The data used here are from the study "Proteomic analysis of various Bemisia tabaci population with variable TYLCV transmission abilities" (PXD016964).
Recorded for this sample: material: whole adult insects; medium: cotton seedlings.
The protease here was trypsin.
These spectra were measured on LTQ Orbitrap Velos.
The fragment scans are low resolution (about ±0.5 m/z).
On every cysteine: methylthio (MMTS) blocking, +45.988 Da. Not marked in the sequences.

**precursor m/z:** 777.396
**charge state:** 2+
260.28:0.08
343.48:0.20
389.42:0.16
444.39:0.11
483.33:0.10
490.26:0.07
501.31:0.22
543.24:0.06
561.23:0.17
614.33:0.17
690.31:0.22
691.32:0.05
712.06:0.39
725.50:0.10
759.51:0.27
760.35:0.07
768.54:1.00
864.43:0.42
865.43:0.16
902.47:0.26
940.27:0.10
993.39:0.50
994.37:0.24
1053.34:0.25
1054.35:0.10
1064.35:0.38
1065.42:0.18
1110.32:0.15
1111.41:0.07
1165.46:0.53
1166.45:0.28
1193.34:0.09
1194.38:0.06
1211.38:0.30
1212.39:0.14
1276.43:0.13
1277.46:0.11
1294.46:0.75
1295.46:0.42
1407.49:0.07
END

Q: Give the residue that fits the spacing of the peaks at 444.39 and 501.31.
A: The match is glycine (G): gap 56.92, residue mass 57.02.

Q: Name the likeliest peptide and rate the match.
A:
1. MKETAESYLGTPVK - 99%

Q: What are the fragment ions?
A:
260.28 → b2
389.42 → y7^2 or b7^2
444.39 → y4
483.33 → y5-H2O
490.26 → b4
501.31 → y5
543.24 → b5-H2O
561.23 → b5
614.33 → y6
690.31 → b6
691.32 → b6 iso1
712.06 → y13^2
768.54 → precursor-H2O^2
864.43 → y8
865.43 → y8 iso1
940.27 → b8
993.39 → y9
994.37 → y9 iso1
1053.34 → b9
1054.35 → b9 iso1
1064.35 → y10
1065.42 → y10 iso1
1110.32 → b10
1111.41 → b10 iso1
1165.46 → y11
1166.45 → y11 iso1
1193.34 → b11-H2O
1211.38 → b11
1212.39 → b11 iso1
1276.43 → y12-H2O
1277.46 → y12-H2O iso1
1294.46 → y12
1295.46 → y12 iso1
1407.49 → b13

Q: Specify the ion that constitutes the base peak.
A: The annotation at m/z 768.54 is precursor-H2O^2, which stands for the whole peptide after loss of water.

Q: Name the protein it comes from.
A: Heat shock 70 kDa protein cognate 5 (BEMITA_LOCUS1721, A0A9P0C5N3), residues 179 to 192 (shared; other genes: 1).